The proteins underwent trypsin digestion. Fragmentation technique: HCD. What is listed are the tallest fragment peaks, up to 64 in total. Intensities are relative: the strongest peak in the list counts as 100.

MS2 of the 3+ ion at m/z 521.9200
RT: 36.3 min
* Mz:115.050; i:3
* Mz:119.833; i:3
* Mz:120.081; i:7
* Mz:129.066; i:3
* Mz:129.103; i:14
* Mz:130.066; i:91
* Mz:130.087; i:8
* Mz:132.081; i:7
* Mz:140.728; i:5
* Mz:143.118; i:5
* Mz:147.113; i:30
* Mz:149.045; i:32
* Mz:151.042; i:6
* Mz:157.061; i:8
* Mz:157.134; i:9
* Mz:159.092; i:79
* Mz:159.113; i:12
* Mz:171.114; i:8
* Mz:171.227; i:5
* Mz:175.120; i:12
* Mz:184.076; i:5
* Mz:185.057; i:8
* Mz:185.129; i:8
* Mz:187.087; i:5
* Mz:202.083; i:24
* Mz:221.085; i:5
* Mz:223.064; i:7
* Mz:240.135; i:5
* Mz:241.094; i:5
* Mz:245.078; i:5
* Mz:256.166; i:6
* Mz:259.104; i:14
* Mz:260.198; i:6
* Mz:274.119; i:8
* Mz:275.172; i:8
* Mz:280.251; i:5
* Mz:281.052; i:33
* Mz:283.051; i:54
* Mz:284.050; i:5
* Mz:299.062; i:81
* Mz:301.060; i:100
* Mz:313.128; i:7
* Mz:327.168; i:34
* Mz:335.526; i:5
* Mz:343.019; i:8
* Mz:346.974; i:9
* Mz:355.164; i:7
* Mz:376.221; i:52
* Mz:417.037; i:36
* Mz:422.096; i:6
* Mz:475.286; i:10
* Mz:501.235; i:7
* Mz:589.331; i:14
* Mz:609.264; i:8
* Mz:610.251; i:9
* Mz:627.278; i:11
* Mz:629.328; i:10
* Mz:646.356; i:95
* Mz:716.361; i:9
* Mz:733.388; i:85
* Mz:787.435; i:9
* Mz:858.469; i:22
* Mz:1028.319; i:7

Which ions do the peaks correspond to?
y1 +K 147.113, y2 +Q 275.172, y3 +T 376.221, y4 +V 475.286, y5 +N 589.331, y6 +G 646.356, y7 +S 733.388, b2 +SN 202.083, b3 +G 259.104, b5 +LE 501.235, y1-18 129.103, y1-17 130.087, y6-17 629.328, y7-17 716.361, b2-17 185.057, b3-18 241.094, b4-17 355.164, b7-18 627.278, immonium W 159.092

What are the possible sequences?
1) SNGLEGSWSGNVTQK (99%)

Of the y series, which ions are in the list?
y1, y2, y3, y4, y5, y6 and y7.

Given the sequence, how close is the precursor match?
The error is +3.6 ppm relative to the theoretical m/z of 521.9181.

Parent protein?
Protein Jade-3 (JADE3, Q92613), residues 666 to 680.